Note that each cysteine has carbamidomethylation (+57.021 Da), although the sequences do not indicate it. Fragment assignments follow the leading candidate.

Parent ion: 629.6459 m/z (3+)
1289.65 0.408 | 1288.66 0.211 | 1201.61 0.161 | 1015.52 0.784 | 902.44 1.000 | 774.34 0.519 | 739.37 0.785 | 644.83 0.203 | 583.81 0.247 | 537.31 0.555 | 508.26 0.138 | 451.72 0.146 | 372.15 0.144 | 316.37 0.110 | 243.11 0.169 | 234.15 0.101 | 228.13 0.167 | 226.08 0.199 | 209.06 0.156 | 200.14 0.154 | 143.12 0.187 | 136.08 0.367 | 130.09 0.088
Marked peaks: 902.44 y(7), 739.37 y(6), 1015.52 y(8), 537.31 y(4), 136.08 imm(Y), 1288.66 y(11), 644.83 y(11)^2, 226.08 b(2)-NH3, 243.11 b(2), 228.13 internal NI, 1201.61 y(10), 200.14 internal NI-CO, 451.72 y(7)^2, 372.15 b(3), 508.26 y(8)^2, 130.09 y(1)-NH3
Rank 1: NQENISSVLYSDSFRK - firm, 99%
Mods: none
Molecular formula: C81H127N23O29
Precursor mass error: -0.6 ppm
Intensity explained: 75%
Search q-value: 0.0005
Neutral mass: 1885.916 Da
Residues the ladder does not order: N1-Q2, N4-I5, S7-V8, S11-D12, S13-K16

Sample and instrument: Species sampled: Mus musculus. Recorded for this sample: material: soleus muscle fiber sarcoplasm, laser-microdissected; extract: tryptic digest. The enzyme used for digestion was trypsin. Which instrument? Q Exactive.